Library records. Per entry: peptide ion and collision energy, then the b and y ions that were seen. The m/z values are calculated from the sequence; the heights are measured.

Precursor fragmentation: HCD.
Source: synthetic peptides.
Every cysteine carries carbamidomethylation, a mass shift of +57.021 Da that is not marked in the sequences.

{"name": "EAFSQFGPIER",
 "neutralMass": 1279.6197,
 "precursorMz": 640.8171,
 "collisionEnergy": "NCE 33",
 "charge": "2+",
 "mz_values": [175.119, 201.087, 286.164, 304.162, 348.155, 359.698, 417.246, 423.727, 467.243, 514.298, 540.777, 563.246, 571.320, 710.314, 718.388, 846.447, 933.479, 1080.547, 1151.584],
 "intensity_values": [19, 38, 2, 12, 10, 1, 2, 2, 1, 29, 1, 2, 100, 1, 95, 29, 55, 14, 1],
 "ann": ["y1", "b2", "y5^2", "y2", "b3", "y6^2", "y3", "y7^2", "y8^2", "y4", "y9^2", "b5", "y5", "b6", "y6", "y7", "y8", "y9", "y10"]}

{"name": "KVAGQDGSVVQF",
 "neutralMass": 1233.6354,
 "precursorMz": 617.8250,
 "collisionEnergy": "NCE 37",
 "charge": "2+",
 "mz_values": [166.086, 294.145, 299.208, 484.288, 599.315, 656.336, 743.368, 842.437, 941.505],
 "intensity_values": [69, 22, 10, 9, 15, 6, 65, 100, 32],
 "ann": ["y1", "y2", "b3", "b5", "b6", "b7", "b8", "b9", "b10"]}

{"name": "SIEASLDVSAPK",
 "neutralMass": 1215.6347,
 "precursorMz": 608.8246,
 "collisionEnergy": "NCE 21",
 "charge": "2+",
 "mz_values": [147.113, 201.123, 244.166, 315.203, 330.166, 401.203, 402.235, 408.727, 444.245, 488.235, 501.303, 508.767, 565.309, 601.319, 616.330, 716.346, 729.414, 815.415, 816.446, 887.483, 902.447, 973.484, 1016.526],
 "intensity_values": [1, 78, 23, 7, 38, 28, 11, 1, 1, 16, 7, 36, 6, 7, 40, 2, 39, 3, 58, 55, 2, 5, 100],
 "ann": ["y1", "b2", "y2", "y3", "b3", "b4", "y4", "y8^2", "y9^2", "b5", "y5", "y10^2", "y11^2", "b6", "y6", "b7", "y7", "b8", "y8", "y9", "b9", "b10", "y10"]}